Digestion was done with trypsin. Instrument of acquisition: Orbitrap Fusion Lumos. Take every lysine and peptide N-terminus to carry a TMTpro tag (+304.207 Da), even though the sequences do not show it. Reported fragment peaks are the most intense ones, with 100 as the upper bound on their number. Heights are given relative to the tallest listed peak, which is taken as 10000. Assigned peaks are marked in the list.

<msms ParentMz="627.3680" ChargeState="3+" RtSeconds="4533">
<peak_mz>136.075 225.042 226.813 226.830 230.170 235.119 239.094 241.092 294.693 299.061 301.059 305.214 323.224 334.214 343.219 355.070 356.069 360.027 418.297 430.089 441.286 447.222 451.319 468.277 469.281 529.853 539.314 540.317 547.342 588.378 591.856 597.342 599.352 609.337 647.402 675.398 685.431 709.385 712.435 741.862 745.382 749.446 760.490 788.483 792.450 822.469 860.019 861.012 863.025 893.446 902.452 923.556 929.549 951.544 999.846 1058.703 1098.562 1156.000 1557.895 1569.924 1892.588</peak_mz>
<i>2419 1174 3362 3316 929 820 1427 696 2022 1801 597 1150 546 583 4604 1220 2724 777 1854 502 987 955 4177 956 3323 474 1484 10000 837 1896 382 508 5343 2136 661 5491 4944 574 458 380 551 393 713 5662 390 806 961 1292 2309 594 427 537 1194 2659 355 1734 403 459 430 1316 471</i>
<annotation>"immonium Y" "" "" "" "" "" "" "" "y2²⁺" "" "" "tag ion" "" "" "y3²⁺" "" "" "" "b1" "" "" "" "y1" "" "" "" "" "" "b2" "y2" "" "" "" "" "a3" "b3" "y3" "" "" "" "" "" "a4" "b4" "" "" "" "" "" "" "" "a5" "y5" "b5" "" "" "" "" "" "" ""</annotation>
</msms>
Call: IEQLYPFPHK
Certainty: high
Close rivals: none in contention
Mods: only the fixed ones | Error: -1.7 ppm | Explained intensity: 40% | Bond coverage: 8 of 9 | Neutral mass: 1879.082 Da